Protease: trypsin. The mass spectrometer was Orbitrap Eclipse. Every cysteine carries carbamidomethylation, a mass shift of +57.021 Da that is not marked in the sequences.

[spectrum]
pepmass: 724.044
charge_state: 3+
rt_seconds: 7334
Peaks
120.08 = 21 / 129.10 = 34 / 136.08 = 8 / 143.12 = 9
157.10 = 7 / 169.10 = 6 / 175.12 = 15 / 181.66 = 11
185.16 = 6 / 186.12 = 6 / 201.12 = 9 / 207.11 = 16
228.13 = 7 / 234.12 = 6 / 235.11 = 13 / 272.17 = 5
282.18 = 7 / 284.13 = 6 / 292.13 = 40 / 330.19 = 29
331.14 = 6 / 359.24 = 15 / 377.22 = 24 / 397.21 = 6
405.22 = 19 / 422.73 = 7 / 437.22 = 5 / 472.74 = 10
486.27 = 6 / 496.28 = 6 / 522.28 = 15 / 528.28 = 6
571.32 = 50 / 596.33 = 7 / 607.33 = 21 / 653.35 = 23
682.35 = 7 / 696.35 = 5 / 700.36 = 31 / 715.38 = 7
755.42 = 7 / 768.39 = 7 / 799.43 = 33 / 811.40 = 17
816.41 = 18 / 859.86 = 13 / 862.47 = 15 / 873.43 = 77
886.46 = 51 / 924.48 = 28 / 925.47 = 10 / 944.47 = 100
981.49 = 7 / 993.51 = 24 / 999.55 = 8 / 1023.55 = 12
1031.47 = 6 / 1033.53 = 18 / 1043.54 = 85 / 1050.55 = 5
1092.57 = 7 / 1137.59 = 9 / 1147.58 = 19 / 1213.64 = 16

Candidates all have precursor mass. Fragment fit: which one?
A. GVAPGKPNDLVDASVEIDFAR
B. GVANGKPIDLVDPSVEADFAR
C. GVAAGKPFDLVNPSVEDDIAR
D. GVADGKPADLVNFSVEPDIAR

Candidate D. Ion matches (b and y): 3 for A, 5 for B, 4 for C and 15 for D.

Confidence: 99%
Peak annotations: 175.12 [y1], 359.24 [y3], 571.32 [y5], 700.36 [y6], 799.43 [y7], 886.46 [y8], 1033.53 [y9], 1147.58 [y10], 157.10 [b2], 228.13 [b3], 528.28 [b6], 811.40 [b9], 924.48 [b10], 1023.55 [b11], 1137.59 [b12], 682.35 [y6-H2O], 129.10 [a2], 284.13 [int PAD], 397.21 [int PADL], 496.28 [int PADLV], 120.08 [F immonium]
Probable co-eluting peptide: SFGIVAGYGGHGIGR, 2+, precursor 724.38. Ions: 235.11 [b2], 292.13 [b3], 405.22 [b4], 596.33 [y6], 653.35 [y7], 816.41 [y8], 873.43 [y9], 944.47 [y10], 1043.54 [y11], 1213.64 [y13]